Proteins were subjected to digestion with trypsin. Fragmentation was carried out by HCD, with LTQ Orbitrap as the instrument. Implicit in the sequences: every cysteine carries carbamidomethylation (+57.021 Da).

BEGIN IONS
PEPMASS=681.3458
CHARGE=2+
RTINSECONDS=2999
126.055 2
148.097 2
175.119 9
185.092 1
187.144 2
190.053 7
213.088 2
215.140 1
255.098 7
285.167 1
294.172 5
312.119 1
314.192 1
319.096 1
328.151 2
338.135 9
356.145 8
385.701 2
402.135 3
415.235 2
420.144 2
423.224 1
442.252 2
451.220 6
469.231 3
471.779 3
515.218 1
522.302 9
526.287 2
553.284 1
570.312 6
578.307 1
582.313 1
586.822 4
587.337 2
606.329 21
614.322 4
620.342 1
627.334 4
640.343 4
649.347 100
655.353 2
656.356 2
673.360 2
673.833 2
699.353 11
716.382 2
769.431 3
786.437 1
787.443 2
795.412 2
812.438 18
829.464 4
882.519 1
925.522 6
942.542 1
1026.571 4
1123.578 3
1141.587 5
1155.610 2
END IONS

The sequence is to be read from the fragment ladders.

The precursor appears at m/z 681.3458 with charge 2+; its neutral mass is 1360.677 Da.

The y ions, taken from the C-terminus, build up from water plus a proton (19.018):
y1 175.119: +156.101 = R
y 587.337: +412.218 = a stretch of undetermined residues
y 716.382: +129.045 = E
y 829.464: +113.082 = L/I
y 942.542: +113.078 = L/I
Remaining mass between the last y ion and MH+: 419.14 = a stretch of undetermined residues

b series, N-terminal residue first, counted from a proton (1.007):
b1 190.053: +189.046 = M(+15.99) with the terminal +42.01
b2 319.096: +129.043 = E
b3 420.144: +101.048 = T

Partial sequence: [Acetyl]-M[Oxidation]ETLLE<412.218>R. Each L may be isoleucine.

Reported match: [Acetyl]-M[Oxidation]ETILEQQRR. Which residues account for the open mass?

QQR weighs 412.218, for the gap of 412.218.
Peptide mass: 1360.677 Da (calculated).

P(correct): 99%
Explained peaks:
  175.119 y1
  190.053 b1
  255.098 b2-CH4SO
  314.192 y2-NH3
  319.096 b2
  356.145 b3-CH4SO
  402.135 b3-H2O
  415.235 y6++
  420.144 b3
  442.252 y3-NH3
  469.231 b4-CH4SO
  471.779 y7++
  515.218 b4-H2O
  522.302 y8++
  570.312 y4-NH3
  578.307 y9-NH3++
  582.313 b5-CH4SO
  586.822 y9++
  587.337 y4
  649.347 parent-CH4SO++
  699.353 y5-NH3
  716.382 y5
  812.438 y6-NH3
  829.464 y6
  925.522 y7-NH3
  942.542 y7
  1026.571 y8-NH3
  1123.578 b9-CH4SO
  1155.610 y9-NH3